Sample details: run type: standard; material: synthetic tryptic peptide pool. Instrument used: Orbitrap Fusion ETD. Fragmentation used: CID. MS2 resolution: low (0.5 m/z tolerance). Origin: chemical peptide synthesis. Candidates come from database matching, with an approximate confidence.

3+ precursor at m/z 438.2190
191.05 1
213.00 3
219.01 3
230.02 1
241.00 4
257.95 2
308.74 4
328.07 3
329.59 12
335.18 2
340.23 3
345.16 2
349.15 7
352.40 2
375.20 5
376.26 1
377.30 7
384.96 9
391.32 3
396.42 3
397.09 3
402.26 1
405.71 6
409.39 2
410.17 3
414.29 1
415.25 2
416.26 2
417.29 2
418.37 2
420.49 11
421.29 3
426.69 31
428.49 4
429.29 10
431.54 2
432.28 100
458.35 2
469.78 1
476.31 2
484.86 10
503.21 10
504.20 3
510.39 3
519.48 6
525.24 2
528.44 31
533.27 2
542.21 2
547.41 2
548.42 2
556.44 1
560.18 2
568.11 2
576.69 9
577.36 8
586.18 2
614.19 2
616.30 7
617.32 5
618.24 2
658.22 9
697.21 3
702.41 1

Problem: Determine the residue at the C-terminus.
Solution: Residue: arginine (R).

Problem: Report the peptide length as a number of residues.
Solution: 11 residues.

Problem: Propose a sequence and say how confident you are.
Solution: C[+57.0215]PSSQHLQSLR
ID confidence: 0.99

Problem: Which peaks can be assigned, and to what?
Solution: 257.95: b2, 308.74: y5++, 349.15: b6++, 375.20: y3, 376.26: y3 iso1, 377.30: y6++, 384.96: y10+++, 405.71: b7++, 484.86: y8++, 503.21: y4, 504.20: y4 iso1, 528.44: y9++, 576.69: y10++, 616.30: y5, 697.21: b6

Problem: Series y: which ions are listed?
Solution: y3, y4, y5, y6, y8, y9 and y10.

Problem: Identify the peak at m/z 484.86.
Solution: The ion y8++ gives the peak at m/z 484.86; it corresponds to the last 8 residues (SQHLQSLR), charge 2+.

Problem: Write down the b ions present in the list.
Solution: b2, b6 and b7.